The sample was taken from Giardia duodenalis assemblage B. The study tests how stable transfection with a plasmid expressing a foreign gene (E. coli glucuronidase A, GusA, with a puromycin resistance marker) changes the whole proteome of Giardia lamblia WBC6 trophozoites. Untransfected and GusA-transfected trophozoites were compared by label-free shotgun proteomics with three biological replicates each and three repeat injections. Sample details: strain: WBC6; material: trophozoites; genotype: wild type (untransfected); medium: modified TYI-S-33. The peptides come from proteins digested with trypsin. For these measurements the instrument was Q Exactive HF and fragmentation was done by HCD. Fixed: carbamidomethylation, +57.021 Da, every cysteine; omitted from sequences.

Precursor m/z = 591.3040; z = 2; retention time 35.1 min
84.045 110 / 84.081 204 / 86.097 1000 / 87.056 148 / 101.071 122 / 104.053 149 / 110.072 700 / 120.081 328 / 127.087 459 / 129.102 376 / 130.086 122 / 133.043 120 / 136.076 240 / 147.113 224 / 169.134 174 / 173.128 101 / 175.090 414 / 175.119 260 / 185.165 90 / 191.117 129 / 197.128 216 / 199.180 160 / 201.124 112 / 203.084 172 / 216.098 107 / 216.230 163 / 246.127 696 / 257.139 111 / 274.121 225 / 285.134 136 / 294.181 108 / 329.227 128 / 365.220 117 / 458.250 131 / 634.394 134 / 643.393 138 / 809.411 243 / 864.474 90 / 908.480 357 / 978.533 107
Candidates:
* AMNTEGIVAFK isolated at M+1	80%
Precursor neutral mass: 1180.593 Da (M+1 peak)
Identified fragments: immonium L/I = 86.097, a2 = 175.090, y1-H2O = 129.102, immonium F = 120.081, y1 = 147.113, immonium K-NH3 = 84.081, b2 = 203.084, immonium M = 104.053, immonium N = 87.056, y6 = 634.394, y1-NH3 = 130.086, y3 = 365.220, immonium E-H2O = 84.045, y2 = 294.181, y9 = 978.533, y8 = 864.474